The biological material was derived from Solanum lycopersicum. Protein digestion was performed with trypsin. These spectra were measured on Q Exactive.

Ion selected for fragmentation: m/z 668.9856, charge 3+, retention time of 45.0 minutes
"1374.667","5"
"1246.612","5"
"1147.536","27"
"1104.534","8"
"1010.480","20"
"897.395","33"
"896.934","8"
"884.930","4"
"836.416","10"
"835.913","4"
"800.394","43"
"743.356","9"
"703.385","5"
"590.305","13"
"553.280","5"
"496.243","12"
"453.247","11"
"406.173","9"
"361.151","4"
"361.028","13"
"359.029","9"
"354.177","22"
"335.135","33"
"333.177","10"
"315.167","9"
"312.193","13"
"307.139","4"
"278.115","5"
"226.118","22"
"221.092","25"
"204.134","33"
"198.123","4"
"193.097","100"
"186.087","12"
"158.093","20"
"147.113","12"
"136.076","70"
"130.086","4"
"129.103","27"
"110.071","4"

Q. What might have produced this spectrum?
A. GYNAPQQVHITQGDYEGK
Probability correct: 0.99

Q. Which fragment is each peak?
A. H immonium 110.071, y1-H2O 129.103, y1-NH3 130.086, Y immonium 136.076, y1 147.113, internal-NA-CO 158.093, internal-NA 186.087, a2 193.097, internal-PQ-CO 198.123, y2 204.134, b2 221.092, internal-PQ 226.118, internal-YN 278.115, a3 307.139, y3-H2O 315.167, y3 333.177, b3 335.135, internal-PQQ 354.177, b4 406.173, internal-PQQV 453.247, y4 496.243, internal-PQQVH 590.305, internal-PQQVHI 703.385, y13-NH3 2+ 743.356, y14 2+ 800.394, y15 2+ 835.913, y8 897.395, y9 1010.480, y10 1147.536, y11 1246.612, y12 1374.667

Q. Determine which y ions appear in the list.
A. y1, y2, y3, y4, y8, y9, y10, y11, y12, y14 and y15.

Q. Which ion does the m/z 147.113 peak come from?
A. That peak, m/z 147.113, is y1: the last residue (K), charge 1+.